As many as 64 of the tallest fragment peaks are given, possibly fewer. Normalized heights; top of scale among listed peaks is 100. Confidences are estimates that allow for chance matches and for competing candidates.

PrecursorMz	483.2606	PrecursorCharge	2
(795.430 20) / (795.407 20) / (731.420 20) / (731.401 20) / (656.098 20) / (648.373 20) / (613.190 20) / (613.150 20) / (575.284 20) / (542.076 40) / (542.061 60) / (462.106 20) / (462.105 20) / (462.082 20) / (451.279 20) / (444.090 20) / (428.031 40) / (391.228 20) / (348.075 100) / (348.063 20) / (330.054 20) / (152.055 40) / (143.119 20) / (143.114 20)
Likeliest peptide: AVM(ox)KEPFK
Reliability: 90%
Modifications: oxidation on M3; Elemental formula: C44H72N10O12S; Monoisotopic mass: 964.5052 Da; Error: +1.5 ppm; Matched intensity: 15%; Cleavages seen: 3 of 7; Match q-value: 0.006; Source protein: Uncharacterized protein (CHLRE_10g420700v5, A8ICT4); Position in protein: 29-36; Protein's organism: Chlamydomonas reinhardtii; Observed mass: 964.507 Da
Peak assignments: 143.119 a2, 391.228 y3, 575.284 b5, 648.373 y5, 795.407 y6

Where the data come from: The specimen is from Chlamydomonas reinhardtii. For digestion, trypsin was used. These spectra were measured on TripleTOF 5600.